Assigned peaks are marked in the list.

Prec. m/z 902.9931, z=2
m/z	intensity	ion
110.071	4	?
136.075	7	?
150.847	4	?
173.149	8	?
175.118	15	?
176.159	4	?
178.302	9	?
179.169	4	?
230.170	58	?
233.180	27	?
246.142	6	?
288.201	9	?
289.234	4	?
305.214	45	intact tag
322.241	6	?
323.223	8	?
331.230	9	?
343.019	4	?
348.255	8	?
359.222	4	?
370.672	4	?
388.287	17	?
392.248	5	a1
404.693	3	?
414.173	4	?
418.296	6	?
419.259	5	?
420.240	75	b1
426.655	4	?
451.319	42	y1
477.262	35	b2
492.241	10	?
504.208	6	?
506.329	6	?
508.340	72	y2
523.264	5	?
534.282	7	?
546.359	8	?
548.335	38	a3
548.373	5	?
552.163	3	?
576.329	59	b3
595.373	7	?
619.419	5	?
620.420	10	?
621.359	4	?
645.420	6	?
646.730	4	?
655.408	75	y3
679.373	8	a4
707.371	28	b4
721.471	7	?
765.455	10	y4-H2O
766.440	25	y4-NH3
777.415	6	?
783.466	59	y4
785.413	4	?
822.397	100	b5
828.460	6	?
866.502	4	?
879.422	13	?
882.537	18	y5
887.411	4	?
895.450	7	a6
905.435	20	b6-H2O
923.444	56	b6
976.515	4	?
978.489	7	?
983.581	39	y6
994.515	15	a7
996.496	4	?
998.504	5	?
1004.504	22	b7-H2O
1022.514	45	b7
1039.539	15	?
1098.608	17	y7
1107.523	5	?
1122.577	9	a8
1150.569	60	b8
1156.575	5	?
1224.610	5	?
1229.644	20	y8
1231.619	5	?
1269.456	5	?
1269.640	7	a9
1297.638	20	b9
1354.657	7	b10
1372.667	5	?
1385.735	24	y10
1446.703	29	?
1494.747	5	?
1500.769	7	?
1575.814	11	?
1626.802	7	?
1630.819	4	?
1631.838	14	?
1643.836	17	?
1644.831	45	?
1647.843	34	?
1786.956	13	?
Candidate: (tmtpro)-N(deam)GVMDTVQFGK(tmtpro), confident
Monoisotopic mass: 1803.9686 Da
Explained intensity: 63%
Cleavages seen: 10 of 10
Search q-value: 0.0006
Organism: Mus musculus
Measured neutral mass: 1803.972 Da

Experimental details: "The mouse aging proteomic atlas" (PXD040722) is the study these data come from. The sample is from Mus musculus. Recorded for this sample: strain: C57BL/6J; genotype: wild type; mixed in run: ages 6, 15, 24 and 30 months. The protein sample was treated with trypsin for digestion. Mass spectrometer used: Orbitrap Fusion Lumos.